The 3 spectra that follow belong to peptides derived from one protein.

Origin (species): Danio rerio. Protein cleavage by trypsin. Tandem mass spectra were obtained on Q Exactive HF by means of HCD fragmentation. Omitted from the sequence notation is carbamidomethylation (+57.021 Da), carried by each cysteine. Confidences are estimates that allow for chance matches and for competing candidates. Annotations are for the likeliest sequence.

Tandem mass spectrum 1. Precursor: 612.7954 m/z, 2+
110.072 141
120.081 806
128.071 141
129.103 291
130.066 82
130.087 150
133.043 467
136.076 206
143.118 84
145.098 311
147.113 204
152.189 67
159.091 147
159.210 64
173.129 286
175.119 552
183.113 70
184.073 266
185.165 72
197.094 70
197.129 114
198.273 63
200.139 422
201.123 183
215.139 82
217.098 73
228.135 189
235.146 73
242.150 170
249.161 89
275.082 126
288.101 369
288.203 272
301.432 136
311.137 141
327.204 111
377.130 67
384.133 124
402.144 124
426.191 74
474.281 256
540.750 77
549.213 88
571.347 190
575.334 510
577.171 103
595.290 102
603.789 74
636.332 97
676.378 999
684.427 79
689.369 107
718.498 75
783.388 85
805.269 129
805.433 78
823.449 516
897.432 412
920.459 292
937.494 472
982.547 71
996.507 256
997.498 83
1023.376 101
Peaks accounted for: 175.119 -> y1 +R; 288.203 -> y2 +I; 474.281 -> y3 +W; 575.334 -> y4 +T; 676.378 -> y5 +T; 823.449 -> y6 +F; 937.494 -> y7 +N; 128.071 -> b1 +(+27.99)-V; 288.101 -> b2 +C; 402.144 -> b3 +N; 549.213 -> b4 +F; 805.433 -> y6-H2O; 920.459 -> y7-NH3; 540.750 -> y8-NH3++; 384.133 -> b3-H2O; 603.789 -> precursor-H2O++; 275.082 -> internal CN; 120.081 -> imm F; 133.043 -> imm C(cam); 159.091 -> imm W
What it could be:
#1 (+27.99)-VCNFTTWIR (prob. 90%)

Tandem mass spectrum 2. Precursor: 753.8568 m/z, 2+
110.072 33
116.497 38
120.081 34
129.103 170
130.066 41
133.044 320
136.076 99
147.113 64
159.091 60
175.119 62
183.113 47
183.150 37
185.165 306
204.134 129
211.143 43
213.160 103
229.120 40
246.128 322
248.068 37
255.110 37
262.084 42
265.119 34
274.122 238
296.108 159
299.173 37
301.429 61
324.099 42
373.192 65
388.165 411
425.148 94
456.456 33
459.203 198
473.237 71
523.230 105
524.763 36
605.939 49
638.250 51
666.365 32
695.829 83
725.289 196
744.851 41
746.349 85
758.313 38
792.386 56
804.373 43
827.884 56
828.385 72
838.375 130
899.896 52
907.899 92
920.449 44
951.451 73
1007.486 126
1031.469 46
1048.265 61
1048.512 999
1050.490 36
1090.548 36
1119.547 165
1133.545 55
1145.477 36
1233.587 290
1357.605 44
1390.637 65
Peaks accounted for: 175.119 -> y1 +R; 523.230 -> y4 +STC; 638.250 -> y5 +D; 725.289 -> y6 +S; 838.375 -> y7 +L; 951.451 -> y8 +I; 1048.512 -> y9 +P; 524.763 -> y9++; 1119.547 -> y10 +A; 1233.587 -> y11 +N; 274.122 -> b2 +CL; 388.165 -> b3 +N; 459.203 -> b4 +A; 133.044 -> a1; 246.128 -> a2; 744.851 -> precursor-H2O++; 183.150 -> internal PI-CO; 211.143 -> internal PI; 262.084 -> internal TC; 299.173 -> internal LNA
What it could be:
#1 CLNAPILSDSTCR (prob. 99%)

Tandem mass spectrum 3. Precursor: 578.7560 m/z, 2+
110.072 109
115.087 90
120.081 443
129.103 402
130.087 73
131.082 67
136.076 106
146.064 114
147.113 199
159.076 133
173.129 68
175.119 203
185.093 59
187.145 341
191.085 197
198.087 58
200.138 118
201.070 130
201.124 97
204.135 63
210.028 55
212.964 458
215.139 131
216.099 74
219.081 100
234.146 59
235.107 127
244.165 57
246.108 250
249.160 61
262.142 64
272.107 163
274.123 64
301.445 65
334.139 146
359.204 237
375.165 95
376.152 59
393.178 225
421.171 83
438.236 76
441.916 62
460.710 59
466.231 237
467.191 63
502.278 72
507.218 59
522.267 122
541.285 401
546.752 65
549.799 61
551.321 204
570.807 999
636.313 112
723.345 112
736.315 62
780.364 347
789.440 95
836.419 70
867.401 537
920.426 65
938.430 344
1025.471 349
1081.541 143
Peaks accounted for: 175.119 -> y1 +R; 359.204 -> y3 +PS; 522.267 -> y4 +Y; 636.313 -> y5 +N; 723.345 -> y6 +S; 780.364 -> y7 +G; 867.401 -> y8 +S; 938.430 -> y9 +A; 1025.471 -> y10 +S; 219.081 -> b2 +MS; 920.426 -> y9-H2O; 460.710 -> y9-H2O++; 201.070 -> b2-H2O; 272.107 -> b3-H2O; 191.085 -> a2; 198.087 -> internal ASG-H2O; 216.099 -> internal ASG; 246.108 -> internal SAS; 375.165 -> internal NYP; 136.076 -> imm Y
What it could be:
#1 MSASGSNYPSR (prob. 99%)

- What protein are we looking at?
  trypsin (prss1, Q561Z7).

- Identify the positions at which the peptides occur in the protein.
  MSASGSNYPSR (148-158), CLNAPILSDSTCR (161-173), VCNFTTWIR (233-241).

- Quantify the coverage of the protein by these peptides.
  33 of 247 residues, which is 13%.